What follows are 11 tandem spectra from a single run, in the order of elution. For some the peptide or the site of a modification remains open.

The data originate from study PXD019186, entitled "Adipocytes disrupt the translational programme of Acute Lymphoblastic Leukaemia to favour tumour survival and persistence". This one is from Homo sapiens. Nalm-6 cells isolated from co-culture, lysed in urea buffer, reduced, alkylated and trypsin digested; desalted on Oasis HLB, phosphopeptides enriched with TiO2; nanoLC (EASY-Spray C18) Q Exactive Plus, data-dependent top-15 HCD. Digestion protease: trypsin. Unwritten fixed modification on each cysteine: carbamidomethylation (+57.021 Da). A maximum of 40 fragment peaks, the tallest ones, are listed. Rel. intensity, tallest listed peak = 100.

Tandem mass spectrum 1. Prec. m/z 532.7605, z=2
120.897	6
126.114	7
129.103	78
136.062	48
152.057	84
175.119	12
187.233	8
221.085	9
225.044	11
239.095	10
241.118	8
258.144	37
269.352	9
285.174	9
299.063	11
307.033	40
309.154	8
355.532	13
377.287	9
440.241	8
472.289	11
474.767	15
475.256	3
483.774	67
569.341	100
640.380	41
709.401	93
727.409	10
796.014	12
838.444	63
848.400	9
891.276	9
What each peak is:
ion	m/z
y(1)	175.119
y(4)	472.289
y(5)	569.341
y(5) 2+	285.174
y(6)	640.380
b(2)	258.144
y(7)-H3PO4	709.401
y(8)-H3PO4	838.444
b(2)-NH3	241.118
p-H3PO4 2+	483.774
Assignment: KES(ph)APPSLR
Estimated confidence: high
Source protein: Histone deacetylase 7 (HDAC7, Q8WUI4); Position in protein: 179-187; Species: Homo sapiens; Neutral mass: 1063.506 Da; Residues the ladder does not order: K1-E2, P6-L8

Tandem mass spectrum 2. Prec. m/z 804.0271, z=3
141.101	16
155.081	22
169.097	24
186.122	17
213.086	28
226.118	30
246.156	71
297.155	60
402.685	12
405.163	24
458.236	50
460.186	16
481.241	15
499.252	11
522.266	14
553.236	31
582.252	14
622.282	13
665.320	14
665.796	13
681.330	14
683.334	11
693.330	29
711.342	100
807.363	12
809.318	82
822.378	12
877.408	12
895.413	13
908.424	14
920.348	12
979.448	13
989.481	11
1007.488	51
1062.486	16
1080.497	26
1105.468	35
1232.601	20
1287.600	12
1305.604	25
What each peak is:
ion	m/z
y(2)	246.156
y(4)	458.236
y(7)	809.318
y(7) 2+	405.163
y(10)	1105.468
y(10) 2+	553.236
y(13) 2+	665.796
b(7)	582.252
b(10)	807.363
b(12)	979.448
b(13)	1080.497
b(16)	1305.604
y(7)-H3PO4	711.342
y(8)-NH3	920.348
y(8)-H2O 2+	460.186
y(10)-H3PO4	1007.488
y(13)-H3PO4	1232.601
b(13)-H2O	1062.486
b(16)-H2O	1287.600
internal AP-CO	141.101
internal PG	155.081
internal AP	169.097
internal PD	213.086
internal QP	226.118
internal PAQ	297.155
internal PAQPS	481.241
internal PGATAT	499.252
internal PGAPAQ	522.266
Assignment: GGAPDPSPGATATPGAPAQPSS(ph)PDAR
Estimated confidence: medium
Alternative assignments: GGAPDPSPGATATPGAPAQPS(ph)SPDAR - very low
These differ only in where the modification sits.
Source protein: Zinc finger and BTB domain-containing protein 7A (ZBTB7A, O95365); Position in protein: 505-530; Species: Homo sapiens; Neutral mass: 2409.059 Da

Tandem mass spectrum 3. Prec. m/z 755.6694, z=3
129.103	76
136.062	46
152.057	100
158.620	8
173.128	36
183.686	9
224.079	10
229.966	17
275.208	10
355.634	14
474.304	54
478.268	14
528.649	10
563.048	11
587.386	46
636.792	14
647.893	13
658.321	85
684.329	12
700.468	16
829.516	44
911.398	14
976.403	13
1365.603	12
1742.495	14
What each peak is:
ion	m/z
y(2)	275.208
y(4)	474.304
y(5)	587.386
y(6)	700.468
y(7)	829.516
y(1)-H2O	129.103
Assignment: S(ph)LKESEQES(ph)EEEILAQKK
Estimated confidence: low
Alternative assignments: SLKES(ph)EQES(ph)EEEILAQKK - very low; S(ph)LKES(ph)EQESEEEILAQKK - very low
These differ only in where the modification sits.
Source protein: HIRA-interacting protein 3 (HIRIP3, Q9BW71); Position in protein: 219-236; Species: Homo sapiens; Neutral mass: 2263.986 Da

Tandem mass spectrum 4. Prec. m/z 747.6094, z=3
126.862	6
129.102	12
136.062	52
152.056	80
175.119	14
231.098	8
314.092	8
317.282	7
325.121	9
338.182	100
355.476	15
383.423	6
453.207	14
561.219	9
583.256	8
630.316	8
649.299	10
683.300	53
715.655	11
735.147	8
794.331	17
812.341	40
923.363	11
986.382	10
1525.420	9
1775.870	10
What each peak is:
ion	m/z
y(1)	175.119
y(2)	338.182
y(3)	453.207
y(5)	683.300
y(6)	812.341
y(6)-H2O	794.331
y(7)-H2O	923.363
b(9)-H3PO4	986.382
internal TE	231.098
Assignment: (pyro)-QKFNDS(ph)EGDDTEETEDYR
Estimated confidence: medium
Alternative assignments: (pyro)-QKFNDSEGDDT(ph)EETEDYR - very low
These differ only in where the modification sits.
Source protein: Bcl-2-associated transcription factor 1 (BCLAF1, Q9NYF8); Position in protein: 392-409; Species: Homo sapiens; Neutral mass: 2239.806 Da

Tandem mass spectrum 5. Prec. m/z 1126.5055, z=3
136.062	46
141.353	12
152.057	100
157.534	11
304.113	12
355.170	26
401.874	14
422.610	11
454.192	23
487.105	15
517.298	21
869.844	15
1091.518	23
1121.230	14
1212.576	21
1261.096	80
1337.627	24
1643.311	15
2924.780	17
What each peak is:
ion	m/z
y(4)	517.298
y(25) 2+	1212.576
y(26) 2+	1261.096
b(3)	304.113
Assignment: ESSVSVTS(ph)PSGVSSSTSGGVSSTSNMHGSLLQEK
Estimated confidence: very low
Alternative assignments: ESSVS(ph)VTSPSGVSSSTSGGVSSTSNMHGSLLQEK - very low; ESSVSVT(ph)SPSGVSSSTSGGVSSTSNMHGSLLQEK - very low
These differ only in where the modification sits.
Neutral mass: 3376.495 Da

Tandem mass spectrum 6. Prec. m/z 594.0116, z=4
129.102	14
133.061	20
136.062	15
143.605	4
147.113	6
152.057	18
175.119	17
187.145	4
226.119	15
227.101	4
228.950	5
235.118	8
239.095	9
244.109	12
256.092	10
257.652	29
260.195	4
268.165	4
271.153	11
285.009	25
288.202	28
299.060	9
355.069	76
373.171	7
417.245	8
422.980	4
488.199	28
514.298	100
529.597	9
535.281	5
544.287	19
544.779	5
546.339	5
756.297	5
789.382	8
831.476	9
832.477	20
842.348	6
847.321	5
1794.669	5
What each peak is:
ion	m/z
y(1)	175.119
y(2)	288.202
y(3)	417.245
y(4)	514.298
y(4) 2+	257.652
y(7)	789.382
b(3)	373.171
b(4)	488.199
b(7)	842.348
b(2)-H2O	226.119
b(2)-NH3	227.101
internal PH	235.118
internal PLG	268.165
Assignment: DKEDPQEMPHS(ph)PLGSMPEIR
Estimated confidence: fairly high
Source protein: Sp110 nuclear body protein (SP110, Q9HB58); Position in protein: 234-253; Species: Homo sapiens; Neutral mass: 2372.017 Da; Residues the ladder does not order: D1-E3, P5-E7, M8-L13, G14-M16

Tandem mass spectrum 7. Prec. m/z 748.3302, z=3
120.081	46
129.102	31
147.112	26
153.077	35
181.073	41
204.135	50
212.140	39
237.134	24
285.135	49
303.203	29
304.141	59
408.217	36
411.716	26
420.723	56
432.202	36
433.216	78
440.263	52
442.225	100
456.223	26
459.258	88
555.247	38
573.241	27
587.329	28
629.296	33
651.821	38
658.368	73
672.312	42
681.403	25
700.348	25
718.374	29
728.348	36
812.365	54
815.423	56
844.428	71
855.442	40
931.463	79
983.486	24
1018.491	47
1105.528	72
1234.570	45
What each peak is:
ion	m/z
y(1)	147.112
y(4)	459.258
y(7)	718.374
y(8)	815.423
y(8) 2+	408.217
y(1)-H2O	129.102
y(4)-NH3	442.225
y(13)-H2O 2+	651.821
b(3)-H3PO4	304.141
b(4)-H3PO4	432.202
b(6)-H3PO4	658.368
F immonium	120.081
Assignment: S(ph)PHQLLS(ph)PSSFSPSATPSQK
Estimated confidence: very low
Alternative assignments: S(ph)PHQLLSPSSFS(ph)PSATPSQK - very low; S(ph)PHQLLSPSS(ph)FSPSATPSQK - very low; S(ph)PHQLLSPS(ph)SFSPSATPSQK - very low
These differ only in where the modification sits.
Source protein: DNA polymerase alpha subunit B (POLA2, Q14181); Position in protein: 141-160; Species: Homo sapiens; Neutral mass: 2241.969 Da

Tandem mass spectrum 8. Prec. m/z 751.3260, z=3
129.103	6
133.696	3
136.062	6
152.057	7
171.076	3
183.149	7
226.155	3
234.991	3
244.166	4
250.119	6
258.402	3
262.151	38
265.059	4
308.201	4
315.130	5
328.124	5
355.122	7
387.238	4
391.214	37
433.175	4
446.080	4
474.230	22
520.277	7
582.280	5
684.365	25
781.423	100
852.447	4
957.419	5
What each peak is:
ion	m/z
y(2)	262.151
y(4)	474.230
y(6)	684.365
y(7)	781.423
y(7) 2+	391.214
y(8)	852.447
b(2)	265.059
b(10)-H3PO4	957.419
internal PPIPD	520.277
Assignment: S(ph)PT(ph)PPSSAGLGSNSAPPIPDSR
Estimated confidence: low
Alternative assignments: S(ph)PTPPSSAGLGS(ph)NSAPPIPDSR - very low; S(ph)PTPPSSAGLGSNS(ph)APPIPDSR - very low; S(ph)PTPPSS(ph)AGLGSNSAPPIPDSR - very low
These differ only in where the modification sits.
Neutral mass: 2250.956 Da

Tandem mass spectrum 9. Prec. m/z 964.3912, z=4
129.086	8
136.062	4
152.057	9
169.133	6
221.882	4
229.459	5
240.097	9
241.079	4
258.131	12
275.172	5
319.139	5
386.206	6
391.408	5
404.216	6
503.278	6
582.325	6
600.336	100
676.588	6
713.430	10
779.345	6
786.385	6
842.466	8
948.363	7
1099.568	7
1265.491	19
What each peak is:
ion	m/z
y(2)	275.172
y(3)	404.216
y(4)	503.278
y(5)	600.336
y(6)	713.430
y(7)	842.466
y(9)	1099.568
b(3)	319.139
b(7)	779.345
b(11)	1265.491
y(3)-H2O	386.206
y(5)-H2O	582.325
Assignment: NGFPHPEPDCNPS(ph)EAASEESNS(ph)EIEQEIPVEQK
Estimated confidence: very low
Alternative assignments: NGFPHPEPDCNPSEAAS(ph)EESNS(ph)EIEQEIPVEQK - very low; NGFPHPEPDCNPSEAASEES(ph)NS(ph)EIEQEIPVEQK - very low; NGFPHPEPDCNPS(ph)EAAS(ph)EESNSEIEQEIPVEQK - very low
These differ only in where the modification sits.
Neutral mass: 3853.536 Da

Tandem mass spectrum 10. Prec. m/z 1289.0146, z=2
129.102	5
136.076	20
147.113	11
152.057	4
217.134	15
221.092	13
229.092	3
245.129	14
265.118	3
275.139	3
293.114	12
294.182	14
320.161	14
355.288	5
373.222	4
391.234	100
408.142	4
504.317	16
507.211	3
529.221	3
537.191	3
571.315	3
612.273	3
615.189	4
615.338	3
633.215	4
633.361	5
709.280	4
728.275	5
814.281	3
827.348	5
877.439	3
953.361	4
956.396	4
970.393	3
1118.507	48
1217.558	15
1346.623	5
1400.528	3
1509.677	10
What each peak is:
ion	m/z
y(1)	147.113
y(2)	294.182
y(3)	391.234
y(4)	504.317
y(5)	633.361
y(7)	877.439
b(2)	221.092
b(3)	320.161
b(5)	612.273
y(1)-H2O	129.102
y(3)-H2O	373.222
y(10)-H3PO4	1118.507
y(11)-H3PO4	1217.558
y(12)-H3PO4	1346.623
y(13)-H3PO4	1509.677
b(6)-H2O	709.280
b(8)-NH3	953.361
internal PF-CO	217.134
internal PF	245.129
internal YE-CO	265.118
internal YE	293.114
internal YED	408.142
internal VYED	507.211
Y immonium	136.076
Assignment: YGVYEDENYEVGS(ph)DDEEIPFK
Estimated confidence: high
Source protein: E3 ubiquitin-protein ligase RNF113A (RNF113A, O15541); Position in protein: 241-261; Species: Homo sapiens; Neutral mass: 2576.015 Da; Residues the ladder does not order: Y1-G2, Y4-E5, D6-D14, D15-E16

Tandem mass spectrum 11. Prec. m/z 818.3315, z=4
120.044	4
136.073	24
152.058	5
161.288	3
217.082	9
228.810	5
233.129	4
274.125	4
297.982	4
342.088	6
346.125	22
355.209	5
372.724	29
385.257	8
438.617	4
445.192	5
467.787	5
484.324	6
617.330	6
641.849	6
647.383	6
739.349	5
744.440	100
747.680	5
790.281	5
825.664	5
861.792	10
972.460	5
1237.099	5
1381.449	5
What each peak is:
ion	m/z
y(3)	385.257
y(4)	484.324
y(5)	647.383
y(6)	744.440
y(6) 2+	372.724
b(2)	217.082
b(3)	346.125
b(4)	445.192
Y immonium	136.073
Assignment: TDEVPAGGS(ph)RS(ph)EAEDEDDEDYVPYVPLR
Estimated confidence: low
Alternative assignments: TDEVPAGGSRS(ph)EAEDEDDEDY(ph)VPYVPLR - very low; TDEVPAGGS(ph)RSEAEDEDDEDY(ph)VPYVPLR - very low
These differ only in where the modification sits.
Source protein: Probable ATP-dependent RNA helicase DDX41 (DDX41, Q9UJV9); Position in protein: 13-40; Species: Homo sapiens; Neutral mass: 3269.297 Da